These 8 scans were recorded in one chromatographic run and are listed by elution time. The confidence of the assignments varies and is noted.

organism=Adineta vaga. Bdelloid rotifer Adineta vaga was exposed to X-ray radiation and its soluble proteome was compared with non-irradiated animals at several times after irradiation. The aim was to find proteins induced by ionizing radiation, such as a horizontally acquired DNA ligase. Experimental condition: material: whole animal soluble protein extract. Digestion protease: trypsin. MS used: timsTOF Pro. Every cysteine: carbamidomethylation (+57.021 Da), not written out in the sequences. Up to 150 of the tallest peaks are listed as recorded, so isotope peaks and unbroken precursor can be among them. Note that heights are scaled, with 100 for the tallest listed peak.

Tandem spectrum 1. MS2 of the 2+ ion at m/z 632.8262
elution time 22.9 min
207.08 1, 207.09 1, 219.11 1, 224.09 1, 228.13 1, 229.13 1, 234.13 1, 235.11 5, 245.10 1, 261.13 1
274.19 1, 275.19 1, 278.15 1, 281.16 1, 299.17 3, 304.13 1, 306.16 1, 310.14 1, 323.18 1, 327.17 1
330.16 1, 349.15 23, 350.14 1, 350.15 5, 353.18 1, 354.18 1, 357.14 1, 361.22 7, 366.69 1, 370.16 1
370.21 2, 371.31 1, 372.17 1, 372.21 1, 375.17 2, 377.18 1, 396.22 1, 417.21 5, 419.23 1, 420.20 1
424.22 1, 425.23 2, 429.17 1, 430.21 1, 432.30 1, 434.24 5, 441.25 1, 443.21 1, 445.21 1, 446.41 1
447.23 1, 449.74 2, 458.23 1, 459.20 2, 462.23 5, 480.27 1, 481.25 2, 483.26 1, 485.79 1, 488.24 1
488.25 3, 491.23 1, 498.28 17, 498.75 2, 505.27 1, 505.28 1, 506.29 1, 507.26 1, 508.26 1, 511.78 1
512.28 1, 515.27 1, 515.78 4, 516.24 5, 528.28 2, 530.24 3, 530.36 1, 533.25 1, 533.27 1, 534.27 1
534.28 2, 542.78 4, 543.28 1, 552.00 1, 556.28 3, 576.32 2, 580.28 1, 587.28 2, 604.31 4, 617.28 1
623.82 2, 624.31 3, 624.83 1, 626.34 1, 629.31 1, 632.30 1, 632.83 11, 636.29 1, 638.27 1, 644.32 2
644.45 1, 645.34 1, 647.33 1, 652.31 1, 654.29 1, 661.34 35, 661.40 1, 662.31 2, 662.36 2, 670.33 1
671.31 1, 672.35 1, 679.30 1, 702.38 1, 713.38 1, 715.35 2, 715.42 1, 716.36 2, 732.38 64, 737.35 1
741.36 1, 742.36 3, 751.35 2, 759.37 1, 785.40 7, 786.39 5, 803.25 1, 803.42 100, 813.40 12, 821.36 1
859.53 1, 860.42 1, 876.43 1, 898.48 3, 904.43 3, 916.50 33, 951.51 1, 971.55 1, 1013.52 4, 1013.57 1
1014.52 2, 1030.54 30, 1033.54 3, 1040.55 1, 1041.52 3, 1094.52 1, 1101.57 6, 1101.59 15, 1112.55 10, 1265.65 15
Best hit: YANLAGYHSIR, probability 0.90
Bond coverage: 5 of 10
Explained peaks:
  803.42 y7
  732.38 y6
  916.50 y8
  1030.54 y9
  349.15 b3
  1101.59 y10
  632.83 parent++
  785.40 y7-H2O
  434.24 a4
  462.23 b4
  516.24 b5-NH3
  235.11 b2
  515.78 y9++
  1013.52 y9-NH3
  542.78 y10-NH3++
  624.31 parent-NH3++
  299.17 int(ANL)
  715.35 y6-NH3
  623.82 parent-H2O++
  1014.52 y9-NH3 M+1
  716.36 y6-NH3 M+1
  449.74 y8-H2O++
  366.69 y6++
  533.27 b5
  505.28 a5
  445.21 b4-NH3
  228.13 int(NL)
  507.26 y9-NH3++
  506.29 a5 M+1
  515.27 b5-H2O

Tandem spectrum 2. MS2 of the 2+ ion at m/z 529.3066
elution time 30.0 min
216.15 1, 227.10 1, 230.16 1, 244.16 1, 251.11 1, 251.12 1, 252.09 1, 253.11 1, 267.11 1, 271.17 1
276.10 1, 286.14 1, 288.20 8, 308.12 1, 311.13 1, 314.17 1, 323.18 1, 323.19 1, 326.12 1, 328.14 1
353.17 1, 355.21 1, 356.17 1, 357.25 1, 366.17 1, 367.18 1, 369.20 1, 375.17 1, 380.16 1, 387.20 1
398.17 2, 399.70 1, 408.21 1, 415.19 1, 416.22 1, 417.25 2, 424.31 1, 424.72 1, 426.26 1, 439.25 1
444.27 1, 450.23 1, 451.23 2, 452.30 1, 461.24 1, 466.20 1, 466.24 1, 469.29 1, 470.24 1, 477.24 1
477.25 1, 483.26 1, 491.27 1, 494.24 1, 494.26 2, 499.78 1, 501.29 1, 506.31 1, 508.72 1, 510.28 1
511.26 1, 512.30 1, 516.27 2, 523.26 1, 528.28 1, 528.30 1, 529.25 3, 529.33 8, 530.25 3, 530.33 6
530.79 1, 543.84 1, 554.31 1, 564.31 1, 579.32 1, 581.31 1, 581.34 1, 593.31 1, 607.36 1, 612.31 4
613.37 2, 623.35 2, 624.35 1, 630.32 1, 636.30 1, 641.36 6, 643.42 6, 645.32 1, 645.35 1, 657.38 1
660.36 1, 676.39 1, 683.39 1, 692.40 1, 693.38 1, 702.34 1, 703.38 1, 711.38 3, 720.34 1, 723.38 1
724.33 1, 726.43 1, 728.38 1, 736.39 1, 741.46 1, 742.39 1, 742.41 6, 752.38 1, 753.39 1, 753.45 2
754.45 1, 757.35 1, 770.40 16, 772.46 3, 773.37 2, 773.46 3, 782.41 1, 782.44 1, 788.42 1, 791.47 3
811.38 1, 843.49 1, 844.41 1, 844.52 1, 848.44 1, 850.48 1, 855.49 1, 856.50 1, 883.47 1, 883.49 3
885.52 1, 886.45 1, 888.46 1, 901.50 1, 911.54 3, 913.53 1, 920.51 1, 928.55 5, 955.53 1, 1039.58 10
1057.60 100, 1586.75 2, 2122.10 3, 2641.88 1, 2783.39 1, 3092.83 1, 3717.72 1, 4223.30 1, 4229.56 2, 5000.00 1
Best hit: EREILELR, probability 0.95
Bond coverage: 6 of 7
Explained peaks:
  1057.60 parent
  770.40 b6
  288.20 y2
  742.41 a6
  643.42 y5
  641.36 b5
  928.55 y7
  772.46 y6
  911.54 y7-NH3
  883.49 b7
  773.46 y6 M+1
  613.37 a5
  417.25 y3
  398.17 b3-NH3
  623.35 b5-H2O
  855.49 a7
  415.19 b3
  624.35 b5-H2O M+1
  271.17 y2-NH3
  387.20 a3
  511.26 b4-NH3
  752.38 b6-H2O

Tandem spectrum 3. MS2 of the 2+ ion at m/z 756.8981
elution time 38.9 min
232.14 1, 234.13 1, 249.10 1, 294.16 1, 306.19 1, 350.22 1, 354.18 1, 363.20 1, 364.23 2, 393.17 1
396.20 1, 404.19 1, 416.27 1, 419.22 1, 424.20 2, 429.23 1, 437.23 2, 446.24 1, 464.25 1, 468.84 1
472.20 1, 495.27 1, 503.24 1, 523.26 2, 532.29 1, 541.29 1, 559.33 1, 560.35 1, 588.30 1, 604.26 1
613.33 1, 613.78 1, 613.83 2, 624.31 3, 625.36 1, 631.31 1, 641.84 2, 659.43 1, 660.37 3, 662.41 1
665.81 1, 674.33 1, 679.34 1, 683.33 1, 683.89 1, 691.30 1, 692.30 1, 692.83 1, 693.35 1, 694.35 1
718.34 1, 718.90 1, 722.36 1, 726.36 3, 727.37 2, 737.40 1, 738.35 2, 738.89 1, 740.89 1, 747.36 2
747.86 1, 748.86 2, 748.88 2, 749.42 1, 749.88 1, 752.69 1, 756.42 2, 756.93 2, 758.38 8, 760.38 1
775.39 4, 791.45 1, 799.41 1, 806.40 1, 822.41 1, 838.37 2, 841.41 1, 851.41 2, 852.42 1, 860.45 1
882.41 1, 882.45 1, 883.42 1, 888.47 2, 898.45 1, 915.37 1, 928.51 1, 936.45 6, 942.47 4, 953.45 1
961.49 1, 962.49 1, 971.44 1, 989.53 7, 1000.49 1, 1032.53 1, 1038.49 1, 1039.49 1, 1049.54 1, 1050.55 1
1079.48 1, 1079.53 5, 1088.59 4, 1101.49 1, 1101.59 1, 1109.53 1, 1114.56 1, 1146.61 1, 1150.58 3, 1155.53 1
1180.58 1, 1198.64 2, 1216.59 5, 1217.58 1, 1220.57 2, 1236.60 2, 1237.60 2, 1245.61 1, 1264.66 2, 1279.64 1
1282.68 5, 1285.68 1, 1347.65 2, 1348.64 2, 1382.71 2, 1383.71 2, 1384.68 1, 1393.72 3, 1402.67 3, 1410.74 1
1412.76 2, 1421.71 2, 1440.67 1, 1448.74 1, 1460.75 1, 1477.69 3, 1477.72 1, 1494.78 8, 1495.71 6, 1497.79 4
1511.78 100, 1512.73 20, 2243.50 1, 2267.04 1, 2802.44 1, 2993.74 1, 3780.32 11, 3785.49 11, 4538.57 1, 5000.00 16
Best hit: TQGHVTIDTLVDGR picked at isotope +1, probability 0.90
Bond coverage: 11 of 13
Explained peaks:
  1511.78 parent
  989.53 y9
  936.45 b9-NH3
  1282.68 y12
  775.39 y7
  1088.59 y10
  1393.72 y13-NH3
  660.37 y6
  624.31 b6
  424.20 b4
  641.84 y12++
  523.26 b5
  888.47 y8
  613.83 y11++ M+1
  1264.66 y12-H2O
  1050.55 b10-NH3 M+1
  613.33 y11++
  495.27 y9++
  737.40 b7
  1410.74 y13
  446.24 y4
  396.20 a4
  1049.54 b10-NH3
  232.14 y2
  953.45 b9
  559.33 y5

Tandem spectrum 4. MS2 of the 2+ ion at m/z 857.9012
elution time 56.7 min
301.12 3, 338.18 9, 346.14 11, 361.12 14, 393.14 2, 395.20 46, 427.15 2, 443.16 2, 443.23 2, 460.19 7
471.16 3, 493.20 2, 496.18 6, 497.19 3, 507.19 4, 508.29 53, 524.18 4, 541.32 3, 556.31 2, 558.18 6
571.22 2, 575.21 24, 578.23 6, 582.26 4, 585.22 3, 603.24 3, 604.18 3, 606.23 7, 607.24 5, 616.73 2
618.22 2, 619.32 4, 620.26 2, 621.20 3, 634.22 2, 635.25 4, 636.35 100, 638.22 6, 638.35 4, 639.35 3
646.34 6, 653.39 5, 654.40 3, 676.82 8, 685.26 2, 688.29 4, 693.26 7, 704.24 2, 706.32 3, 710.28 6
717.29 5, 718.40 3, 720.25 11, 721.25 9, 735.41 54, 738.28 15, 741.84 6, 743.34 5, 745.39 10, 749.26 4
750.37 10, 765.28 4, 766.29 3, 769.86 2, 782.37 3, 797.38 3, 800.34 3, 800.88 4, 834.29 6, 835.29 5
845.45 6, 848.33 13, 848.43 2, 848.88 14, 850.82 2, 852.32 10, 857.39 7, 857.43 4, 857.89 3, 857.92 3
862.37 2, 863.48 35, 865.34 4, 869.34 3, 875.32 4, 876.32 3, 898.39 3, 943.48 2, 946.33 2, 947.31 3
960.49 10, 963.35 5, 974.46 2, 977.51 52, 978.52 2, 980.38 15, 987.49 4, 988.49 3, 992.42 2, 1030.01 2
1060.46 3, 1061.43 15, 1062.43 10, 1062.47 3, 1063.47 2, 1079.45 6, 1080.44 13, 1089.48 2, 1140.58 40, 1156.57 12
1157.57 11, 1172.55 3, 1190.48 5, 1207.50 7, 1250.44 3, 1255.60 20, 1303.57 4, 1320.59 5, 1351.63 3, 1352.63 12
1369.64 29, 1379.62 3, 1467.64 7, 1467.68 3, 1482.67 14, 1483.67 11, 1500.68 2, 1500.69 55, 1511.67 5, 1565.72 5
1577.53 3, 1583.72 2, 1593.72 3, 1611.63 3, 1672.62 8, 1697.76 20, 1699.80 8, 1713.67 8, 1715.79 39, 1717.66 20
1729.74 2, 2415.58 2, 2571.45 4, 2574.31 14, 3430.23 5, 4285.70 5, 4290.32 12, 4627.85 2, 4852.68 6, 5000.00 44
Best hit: DVMNDYNQVQLGYR, probability 0.99
Bond coverage: 11 of 13
Explained peaks:
  636.35 y5
  1500.69 y12
  735.41 y6
  508.29 y4
  977.51 y8
  395.20 y3
  1140.58 y9
  863.48 y7
  1369.64 y11
  575.21 b5
  1255.60 y10
  738.28 b6
  980.38 b8
  1061.43 b9-H2O
  361.12 int(MND)
  1482.67 y12-H2O
  1352.63 y11-NH3
  1483.67 y12-H2O M+1
  346.14 b3
  960.49 y8-NH3
  1062.43 b9-H2O M+1
  852.32 b7
  338.18 y2
  676.82 y11-NH3++
  460.19 b4
  1207.50 b10
  741.84 y12-H2O++
  558.18 b5-NH3
  710.28 a6
  1079.45 b9
  1190.48 b10-NH3
  1320.59 b11
  963.35 b8-NH3
  524.18 int(MNDY)
  619.32 y5-NH3
  1303.57 b11-NH3
  507.19 int(NDYN)
  1351.63 y11-H2O
  978.52 y8 M+1
  393.14 int(NDY)
  443.16 b4-NH3

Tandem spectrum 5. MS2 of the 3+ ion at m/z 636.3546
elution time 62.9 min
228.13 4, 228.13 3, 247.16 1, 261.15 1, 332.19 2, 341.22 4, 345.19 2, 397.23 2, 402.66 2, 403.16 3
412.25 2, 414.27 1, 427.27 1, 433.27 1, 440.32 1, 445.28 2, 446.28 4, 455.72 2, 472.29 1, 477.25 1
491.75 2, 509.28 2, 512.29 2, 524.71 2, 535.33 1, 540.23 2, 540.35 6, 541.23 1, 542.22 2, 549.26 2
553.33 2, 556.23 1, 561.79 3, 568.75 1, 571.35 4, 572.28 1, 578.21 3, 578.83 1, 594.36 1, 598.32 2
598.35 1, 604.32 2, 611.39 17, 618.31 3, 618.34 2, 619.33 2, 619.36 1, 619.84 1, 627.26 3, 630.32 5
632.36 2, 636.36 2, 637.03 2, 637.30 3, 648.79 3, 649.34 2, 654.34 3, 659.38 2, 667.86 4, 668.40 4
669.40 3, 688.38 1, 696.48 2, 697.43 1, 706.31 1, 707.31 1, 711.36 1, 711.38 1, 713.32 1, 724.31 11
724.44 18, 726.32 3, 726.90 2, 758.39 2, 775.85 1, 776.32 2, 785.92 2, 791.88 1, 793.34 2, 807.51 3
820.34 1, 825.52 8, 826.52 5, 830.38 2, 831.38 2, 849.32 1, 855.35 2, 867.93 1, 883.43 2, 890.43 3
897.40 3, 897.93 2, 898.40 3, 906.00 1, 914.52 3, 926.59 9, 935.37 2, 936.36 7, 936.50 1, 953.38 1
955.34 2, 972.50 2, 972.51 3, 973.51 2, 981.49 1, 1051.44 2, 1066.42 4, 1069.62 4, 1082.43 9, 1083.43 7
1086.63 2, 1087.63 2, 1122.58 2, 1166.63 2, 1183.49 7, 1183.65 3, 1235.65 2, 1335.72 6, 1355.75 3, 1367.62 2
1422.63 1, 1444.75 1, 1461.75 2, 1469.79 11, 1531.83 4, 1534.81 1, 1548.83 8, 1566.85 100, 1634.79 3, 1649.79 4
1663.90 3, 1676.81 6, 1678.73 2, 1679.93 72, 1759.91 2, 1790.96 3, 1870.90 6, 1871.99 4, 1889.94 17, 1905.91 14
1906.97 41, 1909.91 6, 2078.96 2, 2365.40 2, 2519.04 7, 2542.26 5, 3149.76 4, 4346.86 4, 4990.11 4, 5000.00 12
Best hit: VQLPNGDRIPCVLLANK, probability 0.85; something unlisted, probability 0.15
Bond coverage: 8 of 16
Explained peaks:
  1566.85 y14
  1679.93 y15
  1469.79 y13
  1548.83 y14-H2O
  341.22 b3
  914.52 y8
  1355.75 y12
  228.13 b2
  1790.96 y16-NH3
  636.36 parent+++
  332.19 y3
  445.28 y4
  261.15 y2
  427.27 y4-H2O

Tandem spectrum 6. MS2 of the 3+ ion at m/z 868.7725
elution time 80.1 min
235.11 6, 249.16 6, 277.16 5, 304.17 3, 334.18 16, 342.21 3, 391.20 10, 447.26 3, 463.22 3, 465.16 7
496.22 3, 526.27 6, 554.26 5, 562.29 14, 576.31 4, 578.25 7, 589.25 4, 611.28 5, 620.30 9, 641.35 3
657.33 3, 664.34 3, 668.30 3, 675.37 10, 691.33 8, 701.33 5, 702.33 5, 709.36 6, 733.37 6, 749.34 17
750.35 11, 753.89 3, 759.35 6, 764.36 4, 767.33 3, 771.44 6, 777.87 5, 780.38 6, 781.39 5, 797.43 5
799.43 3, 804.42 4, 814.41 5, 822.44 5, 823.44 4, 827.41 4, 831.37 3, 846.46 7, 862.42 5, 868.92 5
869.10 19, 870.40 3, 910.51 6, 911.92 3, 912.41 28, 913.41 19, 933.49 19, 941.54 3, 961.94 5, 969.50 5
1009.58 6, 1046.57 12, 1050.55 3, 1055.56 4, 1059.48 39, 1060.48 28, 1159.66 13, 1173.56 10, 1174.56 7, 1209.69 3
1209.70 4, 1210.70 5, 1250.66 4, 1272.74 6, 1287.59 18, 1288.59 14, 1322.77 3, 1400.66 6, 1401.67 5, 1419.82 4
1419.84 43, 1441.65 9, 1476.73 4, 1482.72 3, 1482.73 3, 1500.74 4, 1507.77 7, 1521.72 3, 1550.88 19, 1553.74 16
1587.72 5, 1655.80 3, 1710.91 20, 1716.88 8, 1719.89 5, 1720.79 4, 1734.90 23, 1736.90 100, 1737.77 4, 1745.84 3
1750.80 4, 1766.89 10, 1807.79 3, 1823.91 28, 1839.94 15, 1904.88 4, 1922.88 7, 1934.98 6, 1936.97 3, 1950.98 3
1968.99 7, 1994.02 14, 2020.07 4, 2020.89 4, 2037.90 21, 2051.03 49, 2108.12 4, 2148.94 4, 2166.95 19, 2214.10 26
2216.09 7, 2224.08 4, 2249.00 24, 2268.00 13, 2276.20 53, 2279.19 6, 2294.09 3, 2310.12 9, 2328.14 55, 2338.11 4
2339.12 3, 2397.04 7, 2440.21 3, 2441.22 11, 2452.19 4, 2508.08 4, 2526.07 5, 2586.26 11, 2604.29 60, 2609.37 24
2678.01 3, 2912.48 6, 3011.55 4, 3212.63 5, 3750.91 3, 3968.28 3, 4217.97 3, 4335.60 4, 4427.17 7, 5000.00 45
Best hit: YLNYGGIGLVIGHEITHGFDDTGR, probability 0.70; YLNYGGIGVIIGHEITHGFDDTGR, probability 0.10; something unlisted, probability 0.20
Explained peaks, assuming the first:
  2604.29 parent
  2328.14 y22
  2051.03 y20
  1823.91 y17
  2214.10 y21
  933.49 b9-H2O
  1994.02 y19
  2441.22 y23
  391.20 b3
  1766.89 y16
  1441.65 y13
  2310.12 y22-H2O
  249.16 a2
  526.27 a4
  777.87 y14++
  814.41 y23+++
  277.16 b2
  554.26 b4
  611.28 b5
  764.36 b7-NH3
  827.41 y15++
  767.33 y7
  1936.97 y18
  668.30 b6
  1050.55 b10
Probable second peptide in the scan: YDGEILLSLTDEQLK [z=2] - b4 465.16, b5 578.25, b6 691.33, y6 733.37, b7 804.42, y7 846.46, y9 1046.57, y10 1159.66, y11 1272.74

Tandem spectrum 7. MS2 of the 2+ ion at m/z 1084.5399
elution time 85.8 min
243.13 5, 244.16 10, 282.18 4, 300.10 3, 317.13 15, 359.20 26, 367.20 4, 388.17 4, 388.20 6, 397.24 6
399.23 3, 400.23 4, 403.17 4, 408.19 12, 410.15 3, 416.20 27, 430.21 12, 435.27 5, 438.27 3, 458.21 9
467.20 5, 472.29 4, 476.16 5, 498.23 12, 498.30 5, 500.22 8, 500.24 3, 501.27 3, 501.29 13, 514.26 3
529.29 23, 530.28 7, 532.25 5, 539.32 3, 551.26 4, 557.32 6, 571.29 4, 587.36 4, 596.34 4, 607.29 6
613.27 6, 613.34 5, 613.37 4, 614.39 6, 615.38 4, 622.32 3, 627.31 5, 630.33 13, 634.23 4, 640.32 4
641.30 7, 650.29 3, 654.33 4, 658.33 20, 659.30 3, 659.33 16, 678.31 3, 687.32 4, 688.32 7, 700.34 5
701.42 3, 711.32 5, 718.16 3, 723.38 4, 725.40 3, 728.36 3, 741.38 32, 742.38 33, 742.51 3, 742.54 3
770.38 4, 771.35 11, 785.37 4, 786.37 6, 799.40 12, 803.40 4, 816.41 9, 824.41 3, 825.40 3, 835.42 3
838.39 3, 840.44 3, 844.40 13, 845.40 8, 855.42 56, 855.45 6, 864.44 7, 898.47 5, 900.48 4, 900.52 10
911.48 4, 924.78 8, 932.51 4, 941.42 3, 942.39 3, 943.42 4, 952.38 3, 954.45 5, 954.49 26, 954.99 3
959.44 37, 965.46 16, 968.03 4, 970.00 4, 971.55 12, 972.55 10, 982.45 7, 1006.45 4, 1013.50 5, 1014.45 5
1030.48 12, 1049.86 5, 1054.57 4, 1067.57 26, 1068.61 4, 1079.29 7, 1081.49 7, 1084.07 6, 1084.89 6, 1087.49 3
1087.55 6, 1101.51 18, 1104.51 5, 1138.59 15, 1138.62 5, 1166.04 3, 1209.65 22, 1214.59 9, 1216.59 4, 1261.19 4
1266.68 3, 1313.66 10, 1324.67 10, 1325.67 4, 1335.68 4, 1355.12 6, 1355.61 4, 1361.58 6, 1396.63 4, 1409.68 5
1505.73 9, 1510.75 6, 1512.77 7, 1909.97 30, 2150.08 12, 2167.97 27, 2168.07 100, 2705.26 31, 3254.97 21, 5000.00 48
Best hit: CVGILEWDGAIVNPDGIDPK, probability 0.85; CVGVLEWDAGIVNPEGIDPK, probability 0.05
Bond coverage: 9 of 19
Explained peaks, assuming the first:
  2168.07 parent
  855.42 y8
  741.38 y7
  1067.57 y10
  359.20 y3
  954.49 y9
  529.29 y5
  1101.51 b10
  317.13 b3
  430.21 b4
  1030.48 b9
  1313.66 b12
  1214.59 b11
  1409.68 b13-H2O
  1138.62 y11
  627.31 y6-NH3
  654.33 b6-H2O
  723.38 y7-H2O
  838.39 y8-NH3

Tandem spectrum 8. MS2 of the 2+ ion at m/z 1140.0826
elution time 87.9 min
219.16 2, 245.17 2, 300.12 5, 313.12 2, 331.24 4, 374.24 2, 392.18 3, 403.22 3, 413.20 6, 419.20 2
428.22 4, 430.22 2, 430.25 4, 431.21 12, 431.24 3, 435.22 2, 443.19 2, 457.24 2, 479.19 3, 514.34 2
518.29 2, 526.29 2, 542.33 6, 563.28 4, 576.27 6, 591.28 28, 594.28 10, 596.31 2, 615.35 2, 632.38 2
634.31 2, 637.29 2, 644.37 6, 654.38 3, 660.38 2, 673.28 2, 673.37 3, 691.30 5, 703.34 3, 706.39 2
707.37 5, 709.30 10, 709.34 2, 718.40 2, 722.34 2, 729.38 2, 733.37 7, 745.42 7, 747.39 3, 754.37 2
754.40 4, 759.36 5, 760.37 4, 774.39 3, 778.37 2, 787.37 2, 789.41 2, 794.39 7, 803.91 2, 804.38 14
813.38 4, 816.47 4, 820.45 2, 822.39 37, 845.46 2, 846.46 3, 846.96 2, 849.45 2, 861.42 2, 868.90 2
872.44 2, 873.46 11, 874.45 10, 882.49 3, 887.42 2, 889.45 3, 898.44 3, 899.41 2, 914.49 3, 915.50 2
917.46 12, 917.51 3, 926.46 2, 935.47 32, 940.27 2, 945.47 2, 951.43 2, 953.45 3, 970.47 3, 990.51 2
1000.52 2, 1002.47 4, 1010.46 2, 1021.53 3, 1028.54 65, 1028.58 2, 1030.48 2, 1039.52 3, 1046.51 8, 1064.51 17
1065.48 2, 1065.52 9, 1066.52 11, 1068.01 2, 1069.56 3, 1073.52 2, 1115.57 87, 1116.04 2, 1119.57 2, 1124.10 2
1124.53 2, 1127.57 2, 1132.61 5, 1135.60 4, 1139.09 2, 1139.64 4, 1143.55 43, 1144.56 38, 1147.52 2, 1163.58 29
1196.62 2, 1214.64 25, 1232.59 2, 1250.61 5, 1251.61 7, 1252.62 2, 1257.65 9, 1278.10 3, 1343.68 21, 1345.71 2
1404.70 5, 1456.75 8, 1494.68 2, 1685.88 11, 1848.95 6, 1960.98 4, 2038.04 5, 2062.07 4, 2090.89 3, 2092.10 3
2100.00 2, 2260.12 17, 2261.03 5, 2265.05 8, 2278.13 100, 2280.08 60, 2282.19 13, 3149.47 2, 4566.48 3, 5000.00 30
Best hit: DTTLYDLLEVSPDATDAQIAK, probability 0.90
Bond coverage: 9 of 20
Explained peaks:
  822.39 b7
  935.47 b8
  1163.58 b10
  1064.51 b9
  804.38 b7-H2O
  917.46 b8-H2O
  431.21 b4
  1685.88 y16
  1066.52 b9 M+2
  709.30 b6
  594.28 b5
  1065.52 b9 M+1
  1046.51 b9-H2O
  1251.61 b11 M+1
  794.39 a7
  1848.95 y17
  413.20 b4-H2O
  576.27 b5-H2O
  300.12 b3-H2O
  691.30 b6-H2O
  1250.61 b11
  331.24 y3
  392.18 int(LYD)
  403.22 a4
  1252.62 b11 M+2
  729.38 y14++
  1232.59 b11-H2O